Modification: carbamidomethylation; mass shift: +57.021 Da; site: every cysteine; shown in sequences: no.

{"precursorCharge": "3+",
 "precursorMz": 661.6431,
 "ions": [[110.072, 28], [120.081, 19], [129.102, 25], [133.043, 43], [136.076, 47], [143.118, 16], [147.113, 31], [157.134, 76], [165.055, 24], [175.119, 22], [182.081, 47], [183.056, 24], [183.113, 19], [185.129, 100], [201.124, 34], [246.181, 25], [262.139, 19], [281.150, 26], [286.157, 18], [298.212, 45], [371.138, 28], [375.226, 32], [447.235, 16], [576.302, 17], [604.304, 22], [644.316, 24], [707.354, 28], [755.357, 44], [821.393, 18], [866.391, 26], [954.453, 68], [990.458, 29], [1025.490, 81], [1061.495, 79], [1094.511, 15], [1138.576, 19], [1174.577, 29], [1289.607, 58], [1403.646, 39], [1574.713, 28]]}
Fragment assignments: y1 at 182.081, y2 at 281.150, b9 at 990.458, b10 at 1061.495, b11 at 1174.577, b12 at 1289.607, b13 at 1403.646, b15 at 1574.713, a2 at 143.118, LAL internal at 298.212, imm(H) at 110.072, imm(C(cam)) at 133.043, imm(Y) at 136.076
Putative peptide: VACGQHHSLALDNNGQVY - 90%
Modifications: only the fixed ones; Chemical formula: C83H127N27O28S; Calculated mass: 1981.9065 Da; Intensity explained: 37%; Backbone bonds with an ion: 8 of 17; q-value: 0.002; Peptide ends: one end was not made by the enzyme; Order taken from the database: V1-L9, N14-G15

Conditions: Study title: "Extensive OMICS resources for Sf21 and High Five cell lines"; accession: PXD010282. Species in the dataset: Spodoptera frugiperda and Trichoplusia ni. The sample: strain: Sf21; material: cells; extract: tryptic peptides, high pH reversed-phase prefractionated; method: MaxQuant Andromeda peak list, HCD FTMS. Enzymatic digestion was performed using trypsin. These are deconvoluted peaks, so an ion of higher charge, the precursor included, can appear at its 1+ m/z.